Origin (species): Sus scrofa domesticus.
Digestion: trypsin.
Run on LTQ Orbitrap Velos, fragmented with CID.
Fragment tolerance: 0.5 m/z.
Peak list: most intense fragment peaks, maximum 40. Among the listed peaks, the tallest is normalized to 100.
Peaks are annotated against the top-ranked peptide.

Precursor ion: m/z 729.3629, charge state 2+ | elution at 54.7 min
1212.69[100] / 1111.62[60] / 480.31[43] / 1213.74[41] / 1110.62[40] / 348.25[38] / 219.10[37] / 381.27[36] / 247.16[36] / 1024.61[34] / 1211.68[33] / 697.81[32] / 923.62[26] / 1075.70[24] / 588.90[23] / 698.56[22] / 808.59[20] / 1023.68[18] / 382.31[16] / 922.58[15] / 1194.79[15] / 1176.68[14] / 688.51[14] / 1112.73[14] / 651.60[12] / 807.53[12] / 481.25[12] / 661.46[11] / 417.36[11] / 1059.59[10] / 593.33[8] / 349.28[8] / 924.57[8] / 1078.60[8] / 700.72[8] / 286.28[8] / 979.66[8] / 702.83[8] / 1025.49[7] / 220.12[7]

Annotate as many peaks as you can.
381.27: y3 +FSK
480.31: y4 +V
593.33: y5 +I
807.53: y7 +VD
922.58: y8 +D
1023.68: y9 +T
1110.62: y10 +S
1211.68: y11 +T
247.16: b2 +M(ox)V
348.25: b3 +T
417.36: b4-18
1059.59: b10-18
219.10: a2
481.25: y4+i

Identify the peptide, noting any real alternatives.
M(ox)VTSTDVDIVFSK (confident, 99%)

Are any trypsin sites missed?
Missed sites: 0.

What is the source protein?
Tubulin polymerization promoting protein family member 2 (TPPP2, A0A8D0QLY7), residues 44 to 56.